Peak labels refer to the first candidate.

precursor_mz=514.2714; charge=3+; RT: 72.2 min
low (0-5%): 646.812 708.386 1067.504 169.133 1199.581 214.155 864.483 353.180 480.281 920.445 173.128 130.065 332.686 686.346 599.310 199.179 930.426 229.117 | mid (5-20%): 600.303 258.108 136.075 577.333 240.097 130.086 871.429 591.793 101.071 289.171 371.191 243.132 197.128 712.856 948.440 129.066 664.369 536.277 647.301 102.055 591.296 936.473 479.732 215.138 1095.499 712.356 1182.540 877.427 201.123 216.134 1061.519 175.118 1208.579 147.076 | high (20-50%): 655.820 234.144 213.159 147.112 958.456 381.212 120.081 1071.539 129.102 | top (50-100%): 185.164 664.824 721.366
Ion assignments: none
Match: not identified

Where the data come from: Sample source (organism): Marchantia polymorpha. Conditions of this sample: run type: fraction series; material: thallus with rhizoids; pooled conditions: Tak-1, Tak-2, Mpfer-1, Mpmri-1; extract: strong cation exchange fractionation; fraction: SCX fraction 5. Digestion of the proteins employed trypsin. Note that the data were acquired on Q Exactive Plus with HCD fragmentation.